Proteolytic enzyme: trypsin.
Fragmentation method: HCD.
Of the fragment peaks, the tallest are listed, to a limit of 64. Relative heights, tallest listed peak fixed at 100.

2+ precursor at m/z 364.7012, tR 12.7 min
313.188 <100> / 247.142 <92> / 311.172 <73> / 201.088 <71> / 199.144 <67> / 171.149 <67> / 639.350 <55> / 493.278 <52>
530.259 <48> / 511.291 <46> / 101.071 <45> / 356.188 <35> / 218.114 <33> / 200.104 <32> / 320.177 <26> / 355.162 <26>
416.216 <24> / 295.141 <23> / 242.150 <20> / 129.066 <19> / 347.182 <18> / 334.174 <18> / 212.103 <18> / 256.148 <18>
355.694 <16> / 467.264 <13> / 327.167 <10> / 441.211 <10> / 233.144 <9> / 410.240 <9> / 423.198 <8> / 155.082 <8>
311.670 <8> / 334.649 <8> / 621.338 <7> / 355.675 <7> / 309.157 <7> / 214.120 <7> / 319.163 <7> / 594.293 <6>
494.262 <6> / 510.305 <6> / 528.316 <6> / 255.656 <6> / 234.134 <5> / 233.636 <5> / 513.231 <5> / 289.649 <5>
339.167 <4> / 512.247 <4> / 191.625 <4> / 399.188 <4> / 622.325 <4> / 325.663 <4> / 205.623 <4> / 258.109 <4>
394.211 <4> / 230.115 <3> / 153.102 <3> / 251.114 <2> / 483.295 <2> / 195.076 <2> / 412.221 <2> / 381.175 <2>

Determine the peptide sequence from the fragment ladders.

The precursor ion (m/z 364.7012, charge 2+) has a neutral mass of 727.388 Da.

y fragments, read from the C-terminus, starting with one water and one proton (19.018):
y2 218.114: +199.096 = tentatively A + Q, order unknown
y3 319.163: +101.049 = T
y4 416.216: +97.053 = P
y5 530.259: +114.043 = N
Final y -> MH+: 198.14 = possibly V + V

b series from the N-terminal end, starting value H+ (1.007):
b2 199.144: +198.137 = possibly V + V
b3 313.188: +114.044 = N
b4 410.240: +97.052 = P
b5 511.291: +101.051 = T
b6 639.350: +128.059 = Q
Spacing between the final b ion and MH+ minus water: 71.03 = A

That gives (198.137 Da)NPTQA; these steps do not settle the rest.

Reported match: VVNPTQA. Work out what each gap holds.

198.137 Da is VV, whose residues add up to 198.137.
The whole peptide comes to 727.386 Da, against 727.388 measured.

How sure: almost certain
Peak assignments: 218.114 = y2 | 319.163 = y3 | 416.216 = y4 | 530.259 = y5 | 199.144 = b2 | 313.188 = b3 | 410.240 = b4 | 511.291 = b5 | 639.350 = b6 | 200.104 = y2-H2O | 201.088 = y2-NH3 | 399.188 = y4-NH3 | 512.247 = y5-H2O | 513.231 = y5-NH3 | 493.278 = b5-H2O | 494.262 = b5-NH3 | 621.338 = b6-H2O | 622.325 = b6-NH3 | 171.149 = a2 | 483.295 = a5 | 355.694 = prec-H2O^2 | 356.188 = prec-NH3^2 | 212.103 = internal NP | 214.120 = internal VN | 230.115 = internal TQ | 309.157 = internal PTQ-H2O | 311.172 = internal VNP | 327.167 = internal PTQ | 412.221 = internal VNPT | 441.211 = internal NPTQ | 101.071 = imm. Q